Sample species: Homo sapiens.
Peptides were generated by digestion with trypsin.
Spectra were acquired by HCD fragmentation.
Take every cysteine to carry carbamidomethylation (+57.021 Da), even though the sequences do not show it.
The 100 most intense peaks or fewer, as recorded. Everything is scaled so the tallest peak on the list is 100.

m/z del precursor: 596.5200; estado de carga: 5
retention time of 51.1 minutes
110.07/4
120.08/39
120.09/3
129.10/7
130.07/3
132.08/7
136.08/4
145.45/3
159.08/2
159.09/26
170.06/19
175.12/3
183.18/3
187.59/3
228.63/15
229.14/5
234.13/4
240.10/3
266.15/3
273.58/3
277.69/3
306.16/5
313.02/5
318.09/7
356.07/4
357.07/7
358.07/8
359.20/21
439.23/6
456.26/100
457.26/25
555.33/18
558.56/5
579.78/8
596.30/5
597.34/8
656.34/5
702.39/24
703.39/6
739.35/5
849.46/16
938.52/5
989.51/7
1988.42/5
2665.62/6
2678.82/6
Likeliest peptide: WFTREQVLDVLTKGKQ(+0.98)QAFFVPPSR
Match probability: 0.25
Close rivals: WFTREQ(+0.98)VLDVLTKGKQQAFFVPPSR (0.25); WFTREQVLDVLTKGKQQ(+0.98)AFFVPPSR (0.20); WFTREQVLDVLTKGKQQAFFVPPSR with an M+1 precursor (0.20)
Neutral mass: 2977.564 Da
Fragment matches, taking the likeliest candidate: 120.08 imm F, 159.09 imm W, 175.12 y1, 228.63 y4++, 229.14 y4++ M+1, 306.16 a2, 359.20 y3, 439.23 y4-NH3, 456.26 y4, 457.26 y4 M+1, 555.33 y5, 579.78 b9-NH3++, 702.39 y6, 703.39 y6 M+1, 849.46 y7